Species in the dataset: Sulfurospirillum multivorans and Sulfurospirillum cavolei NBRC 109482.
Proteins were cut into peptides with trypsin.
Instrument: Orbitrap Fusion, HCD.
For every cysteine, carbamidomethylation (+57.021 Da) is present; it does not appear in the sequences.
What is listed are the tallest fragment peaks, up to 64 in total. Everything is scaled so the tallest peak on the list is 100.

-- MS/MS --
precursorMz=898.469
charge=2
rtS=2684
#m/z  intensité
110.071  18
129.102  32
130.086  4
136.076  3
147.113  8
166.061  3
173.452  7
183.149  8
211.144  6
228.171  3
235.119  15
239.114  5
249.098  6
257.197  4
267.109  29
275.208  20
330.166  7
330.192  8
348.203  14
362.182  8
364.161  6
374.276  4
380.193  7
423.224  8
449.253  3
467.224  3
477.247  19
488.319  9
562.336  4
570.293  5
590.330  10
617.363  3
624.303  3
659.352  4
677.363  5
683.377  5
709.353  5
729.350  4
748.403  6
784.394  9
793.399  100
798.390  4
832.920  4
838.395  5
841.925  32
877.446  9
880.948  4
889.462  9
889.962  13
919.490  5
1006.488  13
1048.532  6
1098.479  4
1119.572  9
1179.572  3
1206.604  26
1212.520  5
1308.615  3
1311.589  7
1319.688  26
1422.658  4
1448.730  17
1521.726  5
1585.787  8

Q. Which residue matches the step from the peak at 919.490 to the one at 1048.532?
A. A residue mass of 129.043, that of glutamate (E), matches the observed gap of 129.042.

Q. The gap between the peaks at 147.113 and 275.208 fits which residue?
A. Between the peaks lies a gap of 128.095, matching lysine (K), for which the residue mass is 128.095.

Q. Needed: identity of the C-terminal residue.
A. K = lysine.

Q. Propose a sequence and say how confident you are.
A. LPHELSLEEMENVKK (prob. 99%)

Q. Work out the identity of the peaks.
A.
110.071	H immonium
129.102	y(1)-H2O
130.086	y(1)-NH3
147.113	y(1)
183.149	a(2)
211.144	b(2)
228.171	int VK
235.119	int PH
239.114	int HE-CO
249.098	int HE-H2O
257.197	y(2)-H2O
267.109	int HE
275.208	y(2)
330.166	int ELS
330.192	b(3)-H2O
348.203	b(3)
362.182	int HEL-H2O
364.161	int PHE
374.276	y(3)
380.193	int HEL
449.253	a(4)
467.224	int HELS
477.247	b(4)
488.319	y(4)
562.336	a(5)
590.330	b(5)
617.363	y(5)
659.352	b(6)-H2O
677.363	b(6)
748.403	y(6)
784.394	y(13)-H2O 2+
793.399	y(13) 2+
832.920	y(14)-H2O 2+
841.925	y(14) 2+
877.446	y(7)
889.462	p-H2O 2+
889.962	p-H2O 2+ 13C
919.490	b(8)
1006.488	y(8)
1048.532	b(9)
1119.572	y(9)
1179.572	b(10)
1206.604	y(10)
1308.615	b(11)
1319.688	y(11)
1422.658	b(12)
1448.730	y(12)
1521.726	b(13)
1585.787	y(13)

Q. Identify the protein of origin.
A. NADPH dehydrogenase (namA, A0AA86DXK0, Sulfurospirillum multivorans), residues 131 to 145.